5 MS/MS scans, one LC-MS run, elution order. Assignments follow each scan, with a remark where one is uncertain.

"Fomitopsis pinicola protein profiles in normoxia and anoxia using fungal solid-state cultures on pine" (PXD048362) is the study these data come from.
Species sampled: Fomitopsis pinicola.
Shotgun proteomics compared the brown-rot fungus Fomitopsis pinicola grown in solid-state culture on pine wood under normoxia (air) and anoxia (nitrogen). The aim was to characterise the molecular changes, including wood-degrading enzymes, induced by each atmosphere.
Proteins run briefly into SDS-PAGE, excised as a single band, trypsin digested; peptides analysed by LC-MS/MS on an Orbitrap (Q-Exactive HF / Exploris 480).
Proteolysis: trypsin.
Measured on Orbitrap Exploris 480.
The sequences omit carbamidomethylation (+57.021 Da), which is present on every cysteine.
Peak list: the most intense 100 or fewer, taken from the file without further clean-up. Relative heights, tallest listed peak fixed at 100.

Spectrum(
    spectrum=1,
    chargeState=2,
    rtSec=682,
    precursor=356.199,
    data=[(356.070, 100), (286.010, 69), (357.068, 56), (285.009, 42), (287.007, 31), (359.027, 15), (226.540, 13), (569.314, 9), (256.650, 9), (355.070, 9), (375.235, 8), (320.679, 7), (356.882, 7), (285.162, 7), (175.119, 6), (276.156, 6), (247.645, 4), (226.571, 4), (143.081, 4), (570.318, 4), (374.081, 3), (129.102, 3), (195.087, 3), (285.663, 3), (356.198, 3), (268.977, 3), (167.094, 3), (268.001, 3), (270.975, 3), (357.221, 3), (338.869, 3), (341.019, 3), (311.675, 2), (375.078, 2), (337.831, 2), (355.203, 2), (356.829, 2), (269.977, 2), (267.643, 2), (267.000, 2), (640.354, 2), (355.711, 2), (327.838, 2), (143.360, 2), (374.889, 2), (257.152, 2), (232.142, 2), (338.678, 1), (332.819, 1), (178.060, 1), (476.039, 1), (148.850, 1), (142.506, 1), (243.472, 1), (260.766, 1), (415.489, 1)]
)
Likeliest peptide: AAGHTVR (confidence 0.75) or another sequence or form (confidence 0.25)
Observed mass: 710.383 Da
Peak annotations: y5 569.31 | y4++ 256.65 | y3 375.24 | y6++ 320.68 | y5++ 285.16 | y1 175.12 | y5-H2O++ 276.16 | y4-H2O++ 247.65 | b2 143.08 | y5 isotope 570.32 | y5++ isotope 285.66 | precursor++ 356.20 | y3-H2O 357.22 | y6-H2O++ 311.68 | y6 640.35 | y4++ isotope 257.15

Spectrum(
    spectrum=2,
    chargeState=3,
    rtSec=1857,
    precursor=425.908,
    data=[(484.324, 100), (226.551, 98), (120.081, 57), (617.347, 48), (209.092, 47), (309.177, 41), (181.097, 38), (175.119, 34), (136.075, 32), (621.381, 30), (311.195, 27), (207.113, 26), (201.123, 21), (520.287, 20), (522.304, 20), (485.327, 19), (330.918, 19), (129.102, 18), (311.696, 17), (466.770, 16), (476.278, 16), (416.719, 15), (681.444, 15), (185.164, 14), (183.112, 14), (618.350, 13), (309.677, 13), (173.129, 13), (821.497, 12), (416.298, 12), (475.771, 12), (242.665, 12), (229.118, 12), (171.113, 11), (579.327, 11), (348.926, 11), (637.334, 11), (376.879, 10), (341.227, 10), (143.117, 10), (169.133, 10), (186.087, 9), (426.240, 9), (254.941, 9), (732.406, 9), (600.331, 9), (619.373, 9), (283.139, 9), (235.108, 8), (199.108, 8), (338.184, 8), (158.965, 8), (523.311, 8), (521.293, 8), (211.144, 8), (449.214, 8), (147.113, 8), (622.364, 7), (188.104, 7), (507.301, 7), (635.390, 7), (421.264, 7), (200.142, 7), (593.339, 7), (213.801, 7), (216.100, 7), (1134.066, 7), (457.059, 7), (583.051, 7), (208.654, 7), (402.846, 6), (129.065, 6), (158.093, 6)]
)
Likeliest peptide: EPVESIHPIVR (confidence 0.70) or another sequence or form (confidence 0.30)
Observed mass: 1274.702 Da
Peak annotations: y4 484.32 | b2-H2O 209.09 | y1 175.12 | y5 621.38 | y5++ 311.20 | y4 isotope 485.33 | y5++ isotope 311.70 | y8-H2O++ 466.77 | y7 821.50 | y8++ 475.77 | y4++ 242.67 | a2 199.11 | int SIH 338.18 | y1-NH3 158.09

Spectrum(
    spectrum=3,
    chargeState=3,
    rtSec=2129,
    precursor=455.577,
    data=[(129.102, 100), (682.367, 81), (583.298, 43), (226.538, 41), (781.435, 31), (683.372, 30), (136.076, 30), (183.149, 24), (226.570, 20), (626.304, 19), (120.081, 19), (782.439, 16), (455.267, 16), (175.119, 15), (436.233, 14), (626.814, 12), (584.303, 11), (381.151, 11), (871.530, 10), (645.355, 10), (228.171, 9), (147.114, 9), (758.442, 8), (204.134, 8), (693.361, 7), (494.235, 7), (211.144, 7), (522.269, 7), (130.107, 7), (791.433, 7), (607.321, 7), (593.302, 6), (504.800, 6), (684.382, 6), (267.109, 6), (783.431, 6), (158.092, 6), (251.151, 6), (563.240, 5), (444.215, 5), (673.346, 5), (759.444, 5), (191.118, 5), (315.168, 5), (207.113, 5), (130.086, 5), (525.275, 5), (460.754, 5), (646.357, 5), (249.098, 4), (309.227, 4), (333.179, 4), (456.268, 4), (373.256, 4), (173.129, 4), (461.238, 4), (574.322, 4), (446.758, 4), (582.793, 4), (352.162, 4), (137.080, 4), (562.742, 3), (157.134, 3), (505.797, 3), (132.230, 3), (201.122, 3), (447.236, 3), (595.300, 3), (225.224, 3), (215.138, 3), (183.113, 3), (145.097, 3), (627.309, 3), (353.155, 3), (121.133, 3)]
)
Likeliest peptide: no reliable match
Observed mass: 1363.709 Da
A peptide near this m/z would explain some peaks: INEHIIALQEGK (3+, m/z 455.59): y1 147.11 | y2 204.13 | y3 333.18 | y4 461.24 | b4 494.24 | y5 574.32 | b5 607.32 | y6 645.36 | y7 758.44 | y8 871.53

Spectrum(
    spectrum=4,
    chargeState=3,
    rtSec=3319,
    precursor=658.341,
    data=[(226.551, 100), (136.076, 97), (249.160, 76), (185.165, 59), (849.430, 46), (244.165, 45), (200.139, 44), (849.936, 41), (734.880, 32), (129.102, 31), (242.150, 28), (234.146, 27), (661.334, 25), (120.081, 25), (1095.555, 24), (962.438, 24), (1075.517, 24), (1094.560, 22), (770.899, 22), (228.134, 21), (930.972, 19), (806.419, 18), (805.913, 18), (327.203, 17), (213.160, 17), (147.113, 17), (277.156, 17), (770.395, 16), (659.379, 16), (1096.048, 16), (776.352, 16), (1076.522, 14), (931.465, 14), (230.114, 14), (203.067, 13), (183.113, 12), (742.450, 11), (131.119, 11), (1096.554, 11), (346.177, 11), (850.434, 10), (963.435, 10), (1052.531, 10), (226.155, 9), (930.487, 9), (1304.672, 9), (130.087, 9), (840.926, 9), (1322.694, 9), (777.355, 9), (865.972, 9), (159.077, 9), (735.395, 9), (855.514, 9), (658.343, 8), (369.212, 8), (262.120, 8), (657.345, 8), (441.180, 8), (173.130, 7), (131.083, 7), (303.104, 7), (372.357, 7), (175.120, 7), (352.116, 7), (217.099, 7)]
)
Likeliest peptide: unidentified
Observed mass: 1972.001 Da

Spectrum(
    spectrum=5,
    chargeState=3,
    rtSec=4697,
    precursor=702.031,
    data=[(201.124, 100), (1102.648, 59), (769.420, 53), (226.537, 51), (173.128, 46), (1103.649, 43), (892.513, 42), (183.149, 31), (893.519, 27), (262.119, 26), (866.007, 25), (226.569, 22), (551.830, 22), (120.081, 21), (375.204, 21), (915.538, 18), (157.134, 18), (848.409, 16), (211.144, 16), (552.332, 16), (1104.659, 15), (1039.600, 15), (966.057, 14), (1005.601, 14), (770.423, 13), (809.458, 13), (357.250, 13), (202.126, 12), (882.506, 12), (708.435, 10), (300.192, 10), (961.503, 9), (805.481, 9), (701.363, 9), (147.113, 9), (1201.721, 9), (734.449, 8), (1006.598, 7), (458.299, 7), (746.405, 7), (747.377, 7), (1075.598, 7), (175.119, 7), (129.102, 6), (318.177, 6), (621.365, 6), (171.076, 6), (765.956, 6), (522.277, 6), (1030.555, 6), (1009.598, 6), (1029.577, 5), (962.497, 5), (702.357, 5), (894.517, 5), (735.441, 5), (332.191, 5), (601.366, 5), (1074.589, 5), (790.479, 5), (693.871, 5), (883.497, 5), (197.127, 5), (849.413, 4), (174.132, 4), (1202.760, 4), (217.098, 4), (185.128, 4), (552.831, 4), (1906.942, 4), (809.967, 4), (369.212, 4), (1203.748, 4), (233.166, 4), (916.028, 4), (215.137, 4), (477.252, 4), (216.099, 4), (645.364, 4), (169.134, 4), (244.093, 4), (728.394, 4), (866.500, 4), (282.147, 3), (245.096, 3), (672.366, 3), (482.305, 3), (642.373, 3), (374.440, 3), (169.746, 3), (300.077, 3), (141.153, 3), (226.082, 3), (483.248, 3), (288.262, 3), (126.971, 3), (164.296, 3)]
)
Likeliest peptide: STESGIIDQVLITTNAEGQK (confidence 0.60) or another sequence or form (confidence 0.40)
Observed mass: 2103.071 Da
Peak annotations: y8 848.41 | y9 961.50 | y1 147.11 | y7 747.38 | y1-H2O 129.10 | b2-H2O 171.08 | y3 332.19 | y10 1074.59 | y8 isotope 849.41
Probably co-isolated: TVVPISALYTPLK (2+, m/z 701.42): b2 201.12 | b3 300.19 | y3 357.25 | y4 458.30 | y5 621.37 | y6 734.45 | y7 805.48 | y8 892.51 | y9 1005.60 | y11 1201.72